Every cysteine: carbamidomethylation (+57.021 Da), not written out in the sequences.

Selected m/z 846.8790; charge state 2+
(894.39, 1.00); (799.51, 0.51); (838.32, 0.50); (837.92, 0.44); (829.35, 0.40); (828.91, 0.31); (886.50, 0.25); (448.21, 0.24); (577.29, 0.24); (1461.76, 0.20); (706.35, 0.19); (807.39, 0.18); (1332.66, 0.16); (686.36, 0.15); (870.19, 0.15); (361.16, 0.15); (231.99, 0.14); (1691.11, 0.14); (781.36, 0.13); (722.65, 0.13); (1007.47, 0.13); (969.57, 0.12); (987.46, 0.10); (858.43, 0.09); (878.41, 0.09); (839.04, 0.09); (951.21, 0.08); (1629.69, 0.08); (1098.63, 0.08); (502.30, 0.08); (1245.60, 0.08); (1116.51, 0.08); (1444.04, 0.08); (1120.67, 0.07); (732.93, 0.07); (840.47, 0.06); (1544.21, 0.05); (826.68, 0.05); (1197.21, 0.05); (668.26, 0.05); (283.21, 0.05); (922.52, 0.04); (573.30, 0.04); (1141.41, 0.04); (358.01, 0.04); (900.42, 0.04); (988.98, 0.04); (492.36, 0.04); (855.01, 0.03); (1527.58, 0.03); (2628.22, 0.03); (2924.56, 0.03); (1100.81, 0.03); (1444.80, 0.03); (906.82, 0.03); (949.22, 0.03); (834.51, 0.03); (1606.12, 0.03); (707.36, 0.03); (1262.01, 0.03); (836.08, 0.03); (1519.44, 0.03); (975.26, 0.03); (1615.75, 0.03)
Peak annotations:
231.99,y(2)
361.16,y(3)
448.21,y(4)
573.30,b(5)
577.29,y(5)
686.36,b(6)
706.35,y(6)
707.36,y(6) iso1
732.93,y(13)++
781.36,b(7)-H2O
799.51,b(7)
807.39,y(7)
838.32,parent-H2O++
858.43,a(8)
886.50,b(8)
894.39,y(8)
969.57,b(9)-H2O
987.46,b(9)
1007.47,y(9)
1098.63,b(10)-H2O
1116.51,b(10)
1120.67,y(10)
1245.60,b(11)
1332.66,b(12)
1461.76,b(13)
Call: DIESQLLSTEESEGR
Probability: 99%
Next best: none found
PTMs: none
Mass error: -24.5 ppm
Source protein: AprB (aprB, A6YCU2)
Protein positions: 99-113
Residues the ladder does not order: D1-I2, E3-Q5, G14-R15

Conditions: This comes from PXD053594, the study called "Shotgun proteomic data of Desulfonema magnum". Taxon: Desulfonema magnum str. Montpellier. Sample conditions: material: cells; medium: 4-hydroxybenzoate; extract: whole-cell lysate, in-solution tryptic digest (shotgun). Digestion was done with trypsin. What were the spectra measured on? Bruker Daltonics amaZon series. Fragment masses are of low resolution, good to about 0.5 m/z.